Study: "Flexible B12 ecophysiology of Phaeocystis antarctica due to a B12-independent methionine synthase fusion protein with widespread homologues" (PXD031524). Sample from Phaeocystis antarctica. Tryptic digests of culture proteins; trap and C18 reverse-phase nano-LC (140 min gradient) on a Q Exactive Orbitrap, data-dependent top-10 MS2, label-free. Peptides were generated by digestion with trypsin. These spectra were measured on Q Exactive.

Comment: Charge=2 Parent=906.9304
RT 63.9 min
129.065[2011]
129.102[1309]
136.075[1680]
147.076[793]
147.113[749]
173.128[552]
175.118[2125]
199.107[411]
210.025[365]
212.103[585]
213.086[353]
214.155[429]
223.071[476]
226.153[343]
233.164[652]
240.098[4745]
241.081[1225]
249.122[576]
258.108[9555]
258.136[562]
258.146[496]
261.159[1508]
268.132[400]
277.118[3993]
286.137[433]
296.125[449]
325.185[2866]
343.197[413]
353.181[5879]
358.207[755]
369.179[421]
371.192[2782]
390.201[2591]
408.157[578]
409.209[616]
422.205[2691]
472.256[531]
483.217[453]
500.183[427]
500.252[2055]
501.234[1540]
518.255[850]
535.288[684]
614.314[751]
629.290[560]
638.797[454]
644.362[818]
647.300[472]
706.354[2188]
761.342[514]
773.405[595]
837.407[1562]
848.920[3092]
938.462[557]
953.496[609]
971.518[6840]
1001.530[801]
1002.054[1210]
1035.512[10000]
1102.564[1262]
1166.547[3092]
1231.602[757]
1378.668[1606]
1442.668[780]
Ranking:
- EQIFEMPTSGSAIM(+15.99)QK [0.99]
PTMs: oxidation on M14
Molecular formula: C77H125N19O27S2
Matched intensity: 72%
Taxon: Phaeocystis antarctica
Residues whose order the peaks leave open: E1-Q2, S9-A12, M14-Q15
Explained peaks: 129.102 [y1-18], 147.113 [y1], 199.107 [PT internal], 233.164 [IF-28 internal], 240.098 [b2-18], 241.081 [b2-17], 249.122 [FE-28 internal], 258.108 [b2], 258.146 [y2-17], 261.159 [IF internal], 277.118 [FE internal], 286.137 [PTS internal], 343.197 [a3], 353.181 [b3-18], 358.207 [y3-64], 371.192 [b3], 390.201 [IFE internal], 408.157 [FEM internal], 422.205 [y3], 500.252 [b4-18], 501.234 [b4-17], 518.255 [b4], 535.288 [y4], 629.290 [b5-18], 647.300 [b5], 837.407 [y8], 938.462 [y9], 971.518 [y10-64], 1035.512 [y10], 1166.547 [y11], 1231.602 [y12-64], 1378.668 [y13-64], 1442.668 [y13]